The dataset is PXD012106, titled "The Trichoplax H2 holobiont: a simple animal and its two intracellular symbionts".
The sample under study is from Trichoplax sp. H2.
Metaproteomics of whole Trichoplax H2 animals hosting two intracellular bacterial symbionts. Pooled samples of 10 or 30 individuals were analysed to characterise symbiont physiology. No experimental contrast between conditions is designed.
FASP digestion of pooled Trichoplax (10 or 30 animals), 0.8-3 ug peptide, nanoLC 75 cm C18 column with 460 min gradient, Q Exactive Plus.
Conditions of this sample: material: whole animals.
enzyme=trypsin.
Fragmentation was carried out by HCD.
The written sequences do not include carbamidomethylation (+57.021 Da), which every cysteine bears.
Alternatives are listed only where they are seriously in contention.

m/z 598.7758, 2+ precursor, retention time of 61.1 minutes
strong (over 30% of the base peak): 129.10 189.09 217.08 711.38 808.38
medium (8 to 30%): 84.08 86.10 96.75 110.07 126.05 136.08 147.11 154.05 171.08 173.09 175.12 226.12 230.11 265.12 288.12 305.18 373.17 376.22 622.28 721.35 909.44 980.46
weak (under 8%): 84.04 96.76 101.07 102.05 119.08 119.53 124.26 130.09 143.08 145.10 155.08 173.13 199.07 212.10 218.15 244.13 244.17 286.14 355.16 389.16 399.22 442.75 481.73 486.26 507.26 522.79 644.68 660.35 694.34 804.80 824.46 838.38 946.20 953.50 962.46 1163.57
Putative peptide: SEATSVDMASAK
Conf.: almost certain, 99%
PTMs: none | Calculated monoisotopic mass: 1195.5391 Da | Precursor error: -1.7 ppm | Explained intensity: 65% | Bond coverage: 10 of 11 | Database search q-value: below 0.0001
Fragment assignments: immonium E-H2O at 84.04, immonium K-NH3 at 84.08, immonium E at 102.05, y1-H2O+ at 129.10, y1-NH3+ at 130.09, internal AT-CO at 145.10, y1+ at 147.11, internal AT-H2O at 155.08, internal AT at 173.09, a2+ at 189.09, b2-H2O+ at 199.07, internal ASA-H2O at 212.10, b2+ at 217.08, y2+ at 218.15, internal ASA at 230.11, b3+ at 288.12, y3+ at 305.18, y4+ at 376.22, b4+ at 389.16, y10-H2O++ at 481.73, y5+ at 507.26, y6+ at 622.28, y7+ at 721.35, y8+ at 808.38, y9+ at 909.44, y10-H2O+ at 962.46, y10+ at 980.46